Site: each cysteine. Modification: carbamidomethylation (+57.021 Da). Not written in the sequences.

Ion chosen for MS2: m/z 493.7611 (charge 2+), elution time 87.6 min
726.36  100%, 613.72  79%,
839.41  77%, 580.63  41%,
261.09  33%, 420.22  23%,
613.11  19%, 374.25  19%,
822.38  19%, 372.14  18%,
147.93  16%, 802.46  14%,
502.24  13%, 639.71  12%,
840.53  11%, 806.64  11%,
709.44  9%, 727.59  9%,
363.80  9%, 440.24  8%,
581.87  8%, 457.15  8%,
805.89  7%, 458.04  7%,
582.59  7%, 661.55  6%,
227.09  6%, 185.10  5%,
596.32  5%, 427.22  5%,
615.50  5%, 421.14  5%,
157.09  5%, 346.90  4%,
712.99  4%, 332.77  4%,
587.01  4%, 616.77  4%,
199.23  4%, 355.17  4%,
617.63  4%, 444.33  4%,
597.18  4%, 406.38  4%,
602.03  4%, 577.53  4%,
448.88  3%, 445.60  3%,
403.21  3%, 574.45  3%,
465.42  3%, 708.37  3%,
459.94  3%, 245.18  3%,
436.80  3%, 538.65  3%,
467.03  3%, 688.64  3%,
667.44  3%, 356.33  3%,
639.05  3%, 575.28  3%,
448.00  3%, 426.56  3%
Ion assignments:
147.93 → y1
227.09 → b2-NH3
261.09 → y2
355.17 → b3-NH3
372.14 → b3
374.25 → y3
502.24 → y4
596.32 → b5-NH3
613.11 → b5
708.37 → b6-H2O
726.36 → b6
822.38 → b7-NH3
839.41 → b7
840.53 → b7 iso1
Best candidate: NEQIQILE
P(correct): 0.99
Mods: none | Chemical formula: C42H71N11O16 | Calculated mass: 985.5080 Da | Precursor mass error: -0.4 ppm | Explained intensity: 48% | Protein's organism: Schizosaccharomyces pombe | Neutral mass: 985.508 Da | Residues whose order the peaks leave open: N1-Q3

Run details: The biological material was derived from Schizosaccharomyces pombe OY26. Experimental condition: strain: oy26; material: whole cell lysate; extract: in-gel digest with GluC. Enzymatic digestion was performed using Glu-C. Fragmentation was carried out by CID, with LTQ Orbitrap Elite as the instrument. Expect fragment mass errors of up to 0.5 m/z.